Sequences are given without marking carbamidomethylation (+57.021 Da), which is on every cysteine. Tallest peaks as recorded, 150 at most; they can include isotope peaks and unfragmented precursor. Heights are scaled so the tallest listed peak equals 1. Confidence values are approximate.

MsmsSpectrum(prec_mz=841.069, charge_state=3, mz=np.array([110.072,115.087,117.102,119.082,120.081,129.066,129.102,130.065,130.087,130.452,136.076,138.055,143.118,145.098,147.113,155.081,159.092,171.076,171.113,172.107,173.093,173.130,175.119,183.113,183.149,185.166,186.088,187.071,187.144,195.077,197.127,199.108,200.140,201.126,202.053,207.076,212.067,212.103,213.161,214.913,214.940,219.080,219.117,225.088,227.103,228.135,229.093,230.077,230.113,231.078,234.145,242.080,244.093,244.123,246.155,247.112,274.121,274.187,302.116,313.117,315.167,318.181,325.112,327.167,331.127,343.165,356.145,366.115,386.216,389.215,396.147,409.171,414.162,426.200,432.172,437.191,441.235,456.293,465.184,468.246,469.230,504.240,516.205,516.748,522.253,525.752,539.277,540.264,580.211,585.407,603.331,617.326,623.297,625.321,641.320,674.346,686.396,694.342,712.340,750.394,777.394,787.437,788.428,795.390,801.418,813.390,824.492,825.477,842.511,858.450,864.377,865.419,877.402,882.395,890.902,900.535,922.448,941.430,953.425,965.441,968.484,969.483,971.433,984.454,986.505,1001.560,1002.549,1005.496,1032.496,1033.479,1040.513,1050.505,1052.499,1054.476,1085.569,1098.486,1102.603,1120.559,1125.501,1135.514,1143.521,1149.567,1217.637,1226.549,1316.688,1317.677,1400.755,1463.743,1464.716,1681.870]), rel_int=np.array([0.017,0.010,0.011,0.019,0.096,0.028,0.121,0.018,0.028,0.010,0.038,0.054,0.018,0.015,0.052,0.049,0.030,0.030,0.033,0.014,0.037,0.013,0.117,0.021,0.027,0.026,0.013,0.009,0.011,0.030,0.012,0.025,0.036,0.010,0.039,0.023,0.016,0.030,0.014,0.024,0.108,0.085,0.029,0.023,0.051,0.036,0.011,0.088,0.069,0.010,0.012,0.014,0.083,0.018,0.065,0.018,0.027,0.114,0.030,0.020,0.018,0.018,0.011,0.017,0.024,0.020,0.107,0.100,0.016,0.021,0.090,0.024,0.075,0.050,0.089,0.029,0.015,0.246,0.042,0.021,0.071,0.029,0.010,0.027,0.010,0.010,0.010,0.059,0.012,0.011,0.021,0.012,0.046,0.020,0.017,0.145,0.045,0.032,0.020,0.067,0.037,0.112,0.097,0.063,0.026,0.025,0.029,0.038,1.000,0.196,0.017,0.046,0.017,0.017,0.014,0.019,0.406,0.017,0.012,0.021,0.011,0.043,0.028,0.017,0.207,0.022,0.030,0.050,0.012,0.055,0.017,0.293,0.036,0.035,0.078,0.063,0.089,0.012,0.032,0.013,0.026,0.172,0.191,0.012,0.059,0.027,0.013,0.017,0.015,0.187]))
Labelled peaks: 175.119 (y1 +R); 246.155 (y2 +A); 456.293 (y4 +PI); 603.331 (y5 +M(ox)); 750.394 (y6 +F); 865.419 (y7 +D); 922.448 (y8 +G); 1050.505 (y9 +Q); 525.752 (y9²⁺); 1149.567 (y10 +V); 129.066 (b2 +AG); 244.093 (b3 +D); 331.127 (b4 +S); 432.172 (b5 +T); 971.433 (b10); 1143.521 (b12 +TA); 686.396 (y6-CH4SO); 858.450 (y8-CH4SO); 986.505 (y9-CH4SO); 1032.496 (y9-H2O); 1033.479 (y9-NH3); 516.748 (y9-H2O²⁺); 1085.569 (y10-CH4SO); 313.117 (b4-H2O); 414.162 (b5-H2O); 882.395 (b9-H2O); 953.425 (b10-H2O); 1054.476 (b11-H2O); 1125.501 (b12-H2O); 1226.549 (b13-H2O); 356.145 (internal PEE); 469.230 (internal PEEL); 540.264 (internal PEELA); 120.081 (imm(F))
First choice: AGDSTPEELATATQVQGDFM(ox)PIAR
How sure: near certain
Theoretical neutral mass: 2520.1802 Da
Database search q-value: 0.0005
Protein: 60S ribosomal protein L13 (LOC100830340, I1I1B1)
Protein's organism: Brachypodium distachyon
Measured neutral mass: 2520.185 Da
Residues the ladder does not order: A1-G2, P6-A10, T11-A12, T13-Q14, P21-I22

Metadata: The sample under study is from Brachypodium distachyon. Sample details: material: leaf; health: healthy; extract: co-immunoprecipitation eluate, in-gel trypsin digest. Digestion: trypsin. Instrument for these spectra: Q Exactive HF. Charge deconvolution was applied to those fragments whose charge was readable.